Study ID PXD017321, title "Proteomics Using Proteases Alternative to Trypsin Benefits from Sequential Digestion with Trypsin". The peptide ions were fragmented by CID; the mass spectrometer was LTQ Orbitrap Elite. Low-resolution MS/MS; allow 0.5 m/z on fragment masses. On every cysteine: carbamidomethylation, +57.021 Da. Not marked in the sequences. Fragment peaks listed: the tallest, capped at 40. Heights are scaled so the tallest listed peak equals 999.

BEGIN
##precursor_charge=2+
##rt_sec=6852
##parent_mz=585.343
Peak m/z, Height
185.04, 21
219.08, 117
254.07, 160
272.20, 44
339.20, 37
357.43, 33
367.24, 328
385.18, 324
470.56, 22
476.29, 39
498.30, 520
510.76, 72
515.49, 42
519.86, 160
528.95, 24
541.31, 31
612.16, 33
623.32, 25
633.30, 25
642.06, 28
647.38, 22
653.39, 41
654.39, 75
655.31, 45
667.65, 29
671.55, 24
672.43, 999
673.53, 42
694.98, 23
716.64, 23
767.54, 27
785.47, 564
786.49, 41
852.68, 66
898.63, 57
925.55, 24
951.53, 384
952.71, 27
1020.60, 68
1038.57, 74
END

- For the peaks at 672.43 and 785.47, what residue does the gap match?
  The difference is 113.04, which corresponds to leucine or isoleucine (L/I), residue mass 113.08.

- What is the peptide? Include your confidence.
    (+42.01)-AASIIPKEVSL | 0.99

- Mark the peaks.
  y6+ (672.43); y7+ (785.47); b5+ (498.30); b9+ (951.53); b4-H2O+ (367.24); b4+ (385.18); b3-H2O+ (254.07); b10++ or y10-H2O++ (519.86); y2+ (219.08); y6-H2O+ (654.39); b10+ (1038.57); b10-H2O+ (1020.60); y8+ (898.63); b3+ (272.20); y6+ isotope (673.53); y7+ isotope (786.49); b9+ isotope (952.71); y7-H2O+ (767.54); y10++ (528.95); b2+ (185.04)

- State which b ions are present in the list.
  b2, b3, b4, b5, b9 and b10.

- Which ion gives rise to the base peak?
  Identity of m/z 672.43: y6+ - the last 6 residues (PKEVSL), charge 1+.

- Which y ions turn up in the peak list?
  y2, y6, y7, y8 and y10.

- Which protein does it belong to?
  Small ribosomal subunit protein uS7B (rps502, Q9P3T6), residues 2 to 12.